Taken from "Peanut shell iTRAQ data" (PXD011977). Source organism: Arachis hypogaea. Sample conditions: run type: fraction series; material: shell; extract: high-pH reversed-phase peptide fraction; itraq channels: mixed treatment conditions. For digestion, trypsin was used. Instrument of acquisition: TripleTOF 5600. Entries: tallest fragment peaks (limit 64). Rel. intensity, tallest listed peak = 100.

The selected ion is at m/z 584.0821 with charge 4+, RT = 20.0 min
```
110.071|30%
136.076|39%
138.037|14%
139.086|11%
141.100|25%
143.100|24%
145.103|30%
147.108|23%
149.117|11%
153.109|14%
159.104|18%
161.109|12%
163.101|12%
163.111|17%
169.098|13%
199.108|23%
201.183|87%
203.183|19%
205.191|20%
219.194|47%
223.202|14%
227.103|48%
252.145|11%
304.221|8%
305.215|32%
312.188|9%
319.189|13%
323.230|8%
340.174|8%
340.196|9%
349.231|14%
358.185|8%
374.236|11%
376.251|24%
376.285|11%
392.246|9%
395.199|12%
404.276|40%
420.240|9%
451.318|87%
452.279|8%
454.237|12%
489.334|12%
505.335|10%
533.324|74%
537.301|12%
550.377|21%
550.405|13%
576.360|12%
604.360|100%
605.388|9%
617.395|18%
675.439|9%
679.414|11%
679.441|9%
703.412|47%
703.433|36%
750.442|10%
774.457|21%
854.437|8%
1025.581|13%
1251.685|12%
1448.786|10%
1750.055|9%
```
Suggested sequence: (itraq8)-VEAVATPAPEINSAEVK(itraq8) (prob. 99%)
Chemical formula: C89[13C]14H173N25[15N]2O33; Theoretical neutral mass: 2332.3099 Da; Precursor error: -4.6 ppm; Cleavages seen: 8 of 16; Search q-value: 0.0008; From protein: Rhodanese domain-containing protein (Ahy_B06g081447, A0A444YL53); Protein positions: 462-478; Organism: Arachis hypogaea; Measured neutral mass: 2332.299 Da
Assignments: 604.360 = b3 | 451.318 = y1 | 533.324 = b2 | 404.276 = b1 | 703.433 = b4 | 305.215 = tag ion | 550.377 = y2 | 774.457 = b5 | 1025.581 = b8-H2O | 576.360 = a3 | 1251.685 = b10-H2O | 376.285 = a1 | 505.335 = a2 | 679.441 = y3